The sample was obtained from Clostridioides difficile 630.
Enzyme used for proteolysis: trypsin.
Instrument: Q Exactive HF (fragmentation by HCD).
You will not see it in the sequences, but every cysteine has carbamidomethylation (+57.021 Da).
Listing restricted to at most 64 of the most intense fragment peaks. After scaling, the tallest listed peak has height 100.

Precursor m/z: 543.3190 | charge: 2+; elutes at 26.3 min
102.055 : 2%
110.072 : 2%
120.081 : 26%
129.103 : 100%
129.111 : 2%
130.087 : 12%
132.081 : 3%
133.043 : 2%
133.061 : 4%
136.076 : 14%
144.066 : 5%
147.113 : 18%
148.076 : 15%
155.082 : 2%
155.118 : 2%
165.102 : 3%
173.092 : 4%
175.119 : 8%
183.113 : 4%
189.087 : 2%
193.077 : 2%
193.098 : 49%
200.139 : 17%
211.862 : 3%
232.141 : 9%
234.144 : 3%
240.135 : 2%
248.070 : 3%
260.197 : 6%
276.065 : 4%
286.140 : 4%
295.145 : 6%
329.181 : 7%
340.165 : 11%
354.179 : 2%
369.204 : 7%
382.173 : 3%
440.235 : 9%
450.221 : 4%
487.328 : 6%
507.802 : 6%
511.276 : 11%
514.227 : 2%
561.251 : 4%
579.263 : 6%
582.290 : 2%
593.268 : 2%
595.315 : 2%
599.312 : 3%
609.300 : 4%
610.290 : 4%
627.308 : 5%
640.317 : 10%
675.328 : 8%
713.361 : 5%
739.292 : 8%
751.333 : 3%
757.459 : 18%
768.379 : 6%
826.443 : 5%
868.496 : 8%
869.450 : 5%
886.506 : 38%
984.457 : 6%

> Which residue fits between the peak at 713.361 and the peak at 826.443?
The separation is 113.082, consistent with leucine or isoleucine (L/I) at residue mass 113.084.

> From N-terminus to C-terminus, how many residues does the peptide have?
Number of residues: 10.

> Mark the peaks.
147.11 y1, 260.20 y2, 487.33 y4, 757.46 y7, 886.51 y8, 507.80 y9²⁺, 200.14 b2, 329.18 b3, 599.31 b6, 713.36 b7, 826.44 b8, 129.10 y1-H2O, 130.09 y1-NH3, 868.50 y8-H2O, 183.11 b2-NH3, 582.29 b6-NH3, 102.06 Imm-E

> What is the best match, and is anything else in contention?
#1 AKEGNVNLLK [very high, 99%]

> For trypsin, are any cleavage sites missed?
The peptide has 1, after K2.

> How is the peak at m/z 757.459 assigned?
The identity of the m/z 757.459 peak is y7: the last 7 residues (GNVNLLK), charge 1+.

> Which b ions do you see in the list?
b2, b3, b6, b7 and b8.

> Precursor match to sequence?
With a calculated m/z of 543.3193, the error comes to -0.6 ppm.